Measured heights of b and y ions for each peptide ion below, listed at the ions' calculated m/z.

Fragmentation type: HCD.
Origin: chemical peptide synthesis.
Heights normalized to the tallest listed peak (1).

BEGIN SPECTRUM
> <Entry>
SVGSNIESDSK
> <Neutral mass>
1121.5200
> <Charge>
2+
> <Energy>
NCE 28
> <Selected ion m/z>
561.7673
[147.11,0.03] [y1]
[187.11,0.42] [b2]
[234.14,0.08] [y2]
[244.13,0.06] [b3]
[331.16,0.02] [b4]
[349.17,0.02] [y3]
[396.69,0.01] [y7++]
[436.20,0.09] [y4]
[440.21,0.01] [y8++]
[445.20,0.01] [b5]
[468.72,0.04] [y9++]
[518.25,0.05] [y10++]
[558.29,0.02] [b6]
[565.25,0.18] [y5]
[678.33,0.08] [y6]
[687.33,0.01] [b7]
[792.37,0.09] [y7]
[879.41,0.08] [y8]
[889.39,0.01] [b9]
[936.43,1.00] [y9]
END SPECTRUM

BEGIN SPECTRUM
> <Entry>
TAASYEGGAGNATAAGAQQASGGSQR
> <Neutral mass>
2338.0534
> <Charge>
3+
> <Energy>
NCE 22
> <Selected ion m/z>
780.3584
[173.09,0.07] [b2]
[175.12,0.07] [y1]
[303.18,0.09] [y2]
[331.16,0.09] [b4]
[390.21,0.18] [y3]
[395.69,0.07] [y8++]
[447.23,0.27] [y4]
[459.72,0.19] [y9++]
[494.22,0.07] [b5]
[495.24,0.18] [y10++]
[504.25,0.53] [y5]
[523.75,0.25] [y11++]
[559.27,0.31] [y12++]
[591.28,0.94] [y6]
[623.27,0.23] [b6]
[662.32,1.00] [y7]
[790.38,0.72] [y8]
[808.35,0.18] [b9]
[830.39,0.23] [y19++]
[858.90,0.45] [y20++]
[918.44,0.62] [y9]
[923.43,0.20] [y21++]
[989.48,0.17] [y10]
[1004.96,0.09] [y22++]
[1046.50,0.53] [y11]
[1050.45,0.20] [b12]
[1117.53,0.18] [y12]
[1151.50,0.21] [b13]
[1188.57,0.08] [y13]
[1222.53,0.23] [b14]
[1293.57,0.34] [b15]
[1350.59,0.07] [b16]
[1421.63,0.20] [b17]
[1549.69,0.09] [b18]
END SPECTRUM

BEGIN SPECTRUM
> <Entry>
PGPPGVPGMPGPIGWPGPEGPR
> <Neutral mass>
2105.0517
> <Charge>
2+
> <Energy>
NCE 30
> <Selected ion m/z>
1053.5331
[155.08,0.25] [b2]
[175.12,0.02] [y1]
[252.13,0.15] [b3]
[329.19,0.14] [y3]
[349.19,0.04] [b4]
[406.21,0.31] [b5]
[505.28,1.00] [b6]
[612.31,0.03] [y6]
[658.84,0.09] [y13++]
[659.35,0.08] [b8]
[709.36,0.36] [y7]
[790.39,0.22] [b9]
[801.40,0.12] [y16++]
[895.44,0.03] [y8]
[927.97,0.04] [y19++]
[952.46,0.12] [y9]
[976.50,0.99] [y20++]
[1154.60,0.03] [b13]
[1316.67,0.60] [y13]
[1397.70,0.03] [b15]
[1504.74,0.04] [y15]
[1601.79,0.91] [y16]
[1854.93,0.03] [y19]
END SPECTRUM

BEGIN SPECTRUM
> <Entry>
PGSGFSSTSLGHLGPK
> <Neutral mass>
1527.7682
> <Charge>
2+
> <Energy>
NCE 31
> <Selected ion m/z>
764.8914
[147.11,0.77] [y1]
[155.08,0.23] [b2]
[242.11,0.29] [b3]
[244.17,0.22] [y2]
[299.14,0.26] [b4]
[301.19,0.62] [y3]
[414.27,0.25] [y4]
[446.20,0.25] [b5]
[608.35,0.29] [y6]
[620.27,0.07] [b7]
[687.85,0.12] [y14++]
[716.36,0.23] [y15++]
[808.47,0.32] [y8]
[909.52,0.33] [y9]
[996.55,0.53] [y10]
[1083.58,1.00] [y11]
[1115.51,0.11] [b12]
[1228.60,0.30] [b13]
[1230.65,0.09] [y12]
[1287.67,0.10] [y13]
[1431.72,0.09] [y15]
END SPECTRUM